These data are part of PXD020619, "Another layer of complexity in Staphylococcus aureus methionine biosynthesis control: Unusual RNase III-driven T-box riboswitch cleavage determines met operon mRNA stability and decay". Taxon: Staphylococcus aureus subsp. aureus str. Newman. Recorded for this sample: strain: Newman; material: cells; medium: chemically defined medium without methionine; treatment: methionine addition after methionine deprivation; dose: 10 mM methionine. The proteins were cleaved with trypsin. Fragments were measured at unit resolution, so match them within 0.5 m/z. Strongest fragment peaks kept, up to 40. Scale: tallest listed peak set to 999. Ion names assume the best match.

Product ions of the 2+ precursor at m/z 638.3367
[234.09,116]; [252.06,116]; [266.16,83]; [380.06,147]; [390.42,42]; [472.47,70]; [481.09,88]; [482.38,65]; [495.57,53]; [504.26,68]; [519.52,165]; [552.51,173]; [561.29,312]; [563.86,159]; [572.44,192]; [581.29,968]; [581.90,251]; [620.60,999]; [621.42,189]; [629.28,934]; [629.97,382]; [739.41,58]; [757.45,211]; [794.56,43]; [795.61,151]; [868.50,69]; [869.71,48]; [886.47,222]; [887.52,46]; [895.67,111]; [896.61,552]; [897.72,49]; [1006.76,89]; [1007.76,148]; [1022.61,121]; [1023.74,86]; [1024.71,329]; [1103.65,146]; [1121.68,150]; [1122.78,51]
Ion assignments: 390.42 [y(3)] | 519.52 [y(4)] | 795.61 [y(6)] | 896.61 [y(7)] | 1024.71 [y(8)] | 581.29 [y(9)^2+] | 757.45 [b(7)] | 886.47 [b(8)] | 1022.61 [b(9)] | 1121.68 [b(10)] | 561.29 [b(10)^2+] | 1006.76 [y(8)-H2O] | 572.44 [y(9)-H2O^2+] | 234.09 [b(3)-H2O] | 739.41 [b(7)-H2O] | 868.50 [b(8)-H2O] | 1103.65 [b(10)-H2O] | 629.28 [p-H2O^2+] | 887.52 [b(8) iso1] | 897.72 [y(7) iso1] | 1023.74 [b(9) iso1] | 1122.78 [b(10) iso1]
Putative peptide: GGHQTFEEK[+8.0142]VK[+8.0142] (high)
Precursor mass error: -0.1 ppm; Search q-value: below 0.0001; Precursor neutral mass: 1274.659 Da